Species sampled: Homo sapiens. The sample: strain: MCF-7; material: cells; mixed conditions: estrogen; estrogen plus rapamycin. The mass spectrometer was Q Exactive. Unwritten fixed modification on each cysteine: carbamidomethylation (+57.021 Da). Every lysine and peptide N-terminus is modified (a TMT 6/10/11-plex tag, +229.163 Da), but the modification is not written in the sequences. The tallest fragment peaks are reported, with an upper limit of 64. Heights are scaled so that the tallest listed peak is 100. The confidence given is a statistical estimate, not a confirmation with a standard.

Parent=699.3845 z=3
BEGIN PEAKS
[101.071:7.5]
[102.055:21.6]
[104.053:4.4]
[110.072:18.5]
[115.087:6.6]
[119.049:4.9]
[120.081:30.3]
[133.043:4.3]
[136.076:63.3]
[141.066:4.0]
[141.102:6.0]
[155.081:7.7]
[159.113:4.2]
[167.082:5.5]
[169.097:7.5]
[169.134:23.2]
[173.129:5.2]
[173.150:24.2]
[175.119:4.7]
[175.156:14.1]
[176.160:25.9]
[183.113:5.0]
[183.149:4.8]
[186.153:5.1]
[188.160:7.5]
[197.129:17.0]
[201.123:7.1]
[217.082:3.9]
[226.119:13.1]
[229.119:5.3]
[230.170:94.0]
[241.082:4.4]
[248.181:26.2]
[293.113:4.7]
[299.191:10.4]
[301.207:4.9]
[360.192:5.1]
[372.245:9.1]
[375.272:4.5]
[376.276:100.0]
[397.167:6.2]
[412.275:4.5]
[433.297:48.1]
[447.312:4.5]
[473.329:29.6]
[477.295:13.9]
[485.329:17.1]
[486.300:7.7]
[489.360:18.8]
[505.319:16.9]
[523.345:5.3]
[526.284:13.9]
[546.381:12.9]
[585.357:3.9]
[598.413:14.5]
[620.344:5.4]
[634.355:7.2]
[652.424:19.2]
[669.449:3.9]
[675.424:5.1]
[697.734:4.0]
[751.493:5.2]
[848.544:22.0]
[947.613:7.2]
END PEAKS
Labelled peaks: 376.276 = y1 | 230.170 = whole tag | 136.076 = immonium Y | 848.544 = y5 | 652.424 = y3 | 489.360 = y2 | 526.284 = b5-H3PO4^2+ | 947.613 = y6 | 397.167 = b1 | 751.493 = y4 | 360.192 = int(PVY) | 412.275 = b2-H3PO4
Plausible peptides:
#1 S(+79.97)IKS(+79.97)DVPVYLK, probability 99%
Mods: phosphorylation on S1 and phosphorylation on S4; Formula: C82[13C]12H159N16[15N]3O29P2; Calculated mass: 2095.1340 Da; Matched intensity: 39%; Cleavages seen: 7 of 10; Taxon: Homo sapiens; Stretches of unproven order: I2-D5